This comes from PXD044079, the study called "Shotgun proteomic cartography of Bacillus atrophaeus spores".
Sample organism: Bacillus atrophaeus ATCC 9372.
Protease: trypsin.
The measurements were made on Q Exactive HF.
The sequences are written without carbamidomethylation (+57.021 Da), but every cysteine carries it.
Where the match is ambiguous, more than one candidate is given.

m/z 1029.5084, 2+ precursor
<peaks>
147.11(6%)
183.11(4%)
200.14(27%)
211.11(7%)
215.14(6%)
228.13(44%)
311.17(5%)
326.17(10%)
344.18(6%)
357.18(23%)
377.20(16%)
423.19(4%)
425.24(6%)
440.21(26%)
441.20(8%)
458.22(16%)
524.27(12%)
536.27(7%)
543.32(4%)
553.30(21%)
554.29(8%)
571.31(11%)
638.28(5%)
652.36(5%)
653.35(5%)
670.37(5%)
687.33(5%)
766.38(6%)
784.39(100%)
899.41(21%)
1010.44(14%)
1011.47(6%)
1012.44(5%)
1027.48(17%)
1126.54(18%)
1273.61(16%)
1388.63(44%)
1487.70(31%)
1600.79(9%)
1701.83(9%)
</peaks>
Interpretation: NLETLVDFVQDPYFTEK, 99%
PTMs: none | Elemental formula: C95H140N20O31 | Precursor error: +1.4 ppm | Organism: Bacillus atrophaeus | Measured neutral mass: 2057.002 Da | Stretches of unproven order: N1-L2, T15-E16
Fragment annotation: 147.11 is y1, 200.14 is a2, 211.11 is b2-NH3, 215.14 is int(TL), 228.13 is b2, 326.17 is int(LET-H2O), 344.18 is int(LET), 357.18 is b3, 377.20 is y3, 440.21 is b4-H2O, 458.22 is b4, 524.27 is y4, 543.32 is a5, 553.30 is b5-H2O, 571.31 is b5, 638.28 is int(PYFTE), 652.36 is b6-H2O, 653.35 is b6-NH3, 670.37 is b6, 687.33 is y5, 766.38 is y6-H2O, 784.39 is y6, 899.41 is y7, 1010.44 is y8-NH3, 1027.48 is y8, 1126.54 is y9, 1273.61 is y10, 1388.63 is y11, 1487.70 is y12, 1600.79 is y13, 1701.83 is y14